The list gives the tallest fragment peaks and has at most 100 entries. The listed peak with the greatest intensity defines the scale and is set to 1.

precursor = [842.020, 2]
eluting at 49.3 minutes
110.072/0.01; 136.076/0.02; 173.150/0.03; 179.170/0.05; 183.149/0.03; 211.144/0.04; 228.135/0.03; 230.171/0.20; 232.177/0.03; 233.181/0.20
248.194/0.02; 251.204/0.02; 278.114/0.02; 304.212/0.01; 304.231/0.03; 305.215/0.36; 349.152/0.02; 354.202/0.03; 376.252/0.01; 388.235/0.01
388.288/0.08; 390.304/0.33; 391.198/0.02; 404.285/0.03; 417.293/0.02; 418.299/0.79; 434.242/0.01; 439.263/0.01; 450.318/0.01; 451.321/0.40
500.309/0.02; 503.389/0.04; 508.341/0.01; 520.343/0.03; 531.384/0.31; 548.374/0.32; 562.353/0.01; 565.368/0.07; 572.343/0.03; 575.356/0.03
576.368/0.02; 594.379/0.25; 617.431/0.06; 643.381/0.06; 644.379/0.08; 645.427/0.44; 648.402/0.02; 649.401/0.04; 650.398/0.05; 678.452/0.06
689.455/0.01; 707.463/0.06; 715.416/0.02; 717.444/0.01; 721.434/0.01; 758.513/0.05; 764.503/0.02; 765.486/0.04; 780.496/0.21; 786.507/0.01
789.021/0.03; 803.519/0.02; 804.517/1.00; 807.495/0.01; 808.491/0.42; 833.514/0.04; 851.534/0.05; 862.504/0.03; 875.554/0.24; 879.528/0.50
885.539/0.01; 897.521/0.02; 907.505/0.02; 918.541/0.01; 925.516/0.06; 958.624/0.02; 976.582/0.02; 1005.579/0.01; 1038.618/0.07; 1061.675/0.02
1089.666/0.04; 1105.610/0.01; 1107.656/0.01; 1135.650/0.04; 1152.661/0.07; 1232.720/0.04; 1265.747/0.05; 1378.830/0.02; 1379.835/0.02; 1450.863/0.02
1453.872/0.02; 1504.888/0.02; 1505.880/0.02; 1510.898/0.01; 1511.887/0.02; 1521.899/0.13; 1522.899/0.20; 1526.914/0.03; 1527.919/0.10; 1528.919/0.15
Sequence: [+304.2071]-LLNYAPLE[+14.0157]K[+304.2071] [90%]
Modifications: a TMTpro tag on the N-terminus, methylation on E8 and a TMTpro tag on K9 | Formula: C67[13C]14H133N13[15N]4O20 | Matched intensity: 68% | Source protein: DNA-directed RNA polymerases I, II, and III subunit RPABC5 (POLR2L, P62875) | Position in protein: 59-67 | Taxon: Homo sapiens
Peaks accounted for: 136.076 = Y immonium, 183.149 = int PL-CO, 211.144 = int PL, 228.135 = int LN, 278.114 = int NY, 305.215 = whole tag, 349.152 = int NYA, 354.202 = int PLE[+14.0157], 390.304 = a1, 391.198 = int LNY, 418.299 = b1, 451.321 = y1, 503.389 = a2, 531.384 = b2, 576.368 = y2-H2O, 594.379 = y2, 617.431 = a3, 645.427 = b3, 689.455 = y3-H2O, 707.463 = y3, 780.496 = a4, 786.507 = y4-H2O, 804.517 = y4, 808.491 = b4, 833.514 = precursor-NH3 2+, 851.534 = a5, 862.504 = b5-NH3, 875.554 = y5, 879.528 = b5, 976.582 = b6, 1038.618 = y6, 1061.675 = a7, 1089.666 = b7, 1152.661 = y7, 1232.720 = b8, 1265.747 = y8

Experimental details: Source organism: Homo sapiens. Sample details: material: cells; health: childhood B cell precursor acute lymphoblastic leukemia; extract: soluble protein after heat treatment; fraction: 56. Proteolysis was carried out with trypsin. Spectra were acquired by HCD fragmentation; the instrument was Q Exactive HF.